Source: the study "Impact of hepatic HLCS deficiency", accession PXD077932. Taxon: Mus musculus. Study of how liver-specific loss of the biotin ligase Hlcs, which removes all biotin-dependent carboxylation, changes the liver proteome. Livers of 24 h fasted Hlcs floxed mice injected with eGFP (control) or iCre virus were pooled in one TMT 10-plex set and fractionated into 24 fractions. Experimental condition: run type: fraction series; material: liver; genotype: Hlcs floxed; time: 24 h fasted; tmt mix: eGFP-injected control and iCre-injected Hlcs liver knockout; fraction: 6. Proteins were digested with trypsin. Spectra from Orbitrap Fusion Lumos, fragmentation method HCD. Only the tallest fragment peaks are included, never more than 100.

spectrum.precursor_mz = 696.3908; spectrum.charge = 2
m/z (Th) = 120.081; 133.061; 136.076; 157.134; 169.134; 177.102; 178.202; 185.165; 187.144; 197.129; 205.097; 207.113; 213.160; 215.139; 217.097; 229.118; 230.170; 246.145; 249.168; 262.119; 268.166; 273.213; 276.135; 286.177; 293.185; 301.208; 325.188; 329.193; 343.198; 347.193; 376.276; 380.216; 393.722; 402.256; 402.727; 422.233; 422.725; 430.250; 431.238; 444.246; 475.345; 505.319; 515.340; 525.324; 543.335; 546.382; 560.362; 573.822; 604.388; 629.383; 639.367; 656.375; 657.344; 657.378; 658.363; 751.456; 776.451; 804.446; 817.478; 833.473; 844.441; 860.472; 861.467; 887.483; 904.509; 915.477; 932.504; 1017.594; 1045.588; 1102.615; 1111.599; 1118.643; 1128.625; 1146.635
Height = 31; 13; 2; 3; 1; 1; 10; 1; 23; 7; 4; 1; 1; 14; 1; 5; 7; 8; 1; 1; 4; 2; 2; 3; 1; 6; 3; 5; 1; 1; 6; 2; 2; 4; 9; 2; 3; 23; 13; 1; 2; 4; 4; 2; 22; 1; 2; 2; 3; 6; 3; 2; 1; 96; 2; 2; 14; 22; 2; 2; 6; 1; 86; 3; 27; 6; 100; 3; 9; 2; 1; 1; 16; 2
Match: (tmt)-AELNFGAITLN (0.99)
Modified residues: a TMT 6/10/11-plex tag on the N-terminus | Error: +0.8 ppm | Matched intensity: 86% | Bond coverage: 10 of 10 | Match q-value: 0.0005 | Organism: Mus musculus | Precursor neutral mass: 1390.767 Da | Peptide ends: one end was not made by the enzyme | Order not fixed by the main ion series: none
Annotation: {"932.504": "b7", "657.378": "b4", "861.467": "b6", "120.081": "imm(F)", "904.509": "a7", "430.250": "b2", "187.144": "int. IT-28", "543.335": "b3", "804.446": "b5", "1128.625": "b9-18", "215.139": "int. IT", "776.451": "a5", "133.061": "y1", "1045.588": "b8", "246.145": "y2", "197.129": "int. IT-18", "230.170": "tag ion", "629.383": "a4", "915.477": "b7-17", "301.208": "b1", "844.441": "b6-17", "229.118": "y2-17", "268.166": "int. AIT-18", "402.256": "a2", "515.340": "a3", "205.097": "int. FG", "1017.594": "a8", "639.367": "b4-18", "286.177": "int. AIT", "833.473": "a6", "273.213": "a1", "1146.635": "b9", "276.135": "int. FGA", "525.324": "b3-18", "347.193": "y3", "262.119": "int. NF", "177.102": "int. FG-28", "1118.643": "a9", "343.198": "int. GAIT"}